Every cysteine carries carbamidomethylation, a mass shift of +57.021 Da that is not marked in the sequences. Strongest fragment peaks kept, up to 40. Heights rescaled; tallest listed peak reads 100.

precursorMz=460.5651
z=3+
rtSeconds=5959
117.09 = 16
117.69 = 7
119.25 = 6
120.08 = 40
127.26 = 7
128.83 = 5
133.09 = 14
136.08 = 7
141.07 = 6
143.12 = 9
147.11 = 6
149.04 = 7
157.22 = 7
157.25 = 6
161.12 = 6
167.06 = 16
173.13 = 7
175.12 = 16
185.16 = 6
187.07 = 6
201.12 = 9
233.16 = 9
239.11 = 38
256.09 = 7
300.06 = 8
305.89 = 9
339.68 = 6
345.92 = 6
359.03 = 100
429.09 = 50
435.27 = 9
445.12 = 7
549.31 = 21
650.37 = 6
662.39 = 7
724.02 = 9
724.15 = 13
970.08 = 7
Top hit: ADSLTDDINFLR
Certainty: 0.90
Modifications: none
Theoretical neutral mass: 1378.6729 Da
Matched intensity: 21%
Backbone bonds with an ion: 5 of 11
Source protein: Keratin, type II cytoskeletal 6A (Krt6a, P50446)
Residues: 277-288
Taxon: Mus musculus
Precursor neutral mass: 1378.673 Da
Residues the ladder does not order: A1-D2, S3-D7, F10-L11
Peak labels: {"120.08": "imm F", "175.12": "y1", "187.07": "b2", "256.09": "b3-H2O", "435.27": "y3", "549.31": "y4", "662.39": "y5"}

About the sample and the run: Organism: Mus musculus. Sample conditions: material: back skin; extract: enzymatic decellularization (phospholipase A2). Peptides were generated by digestion with trypsin. Spectra were acquired on Q Exactive HF.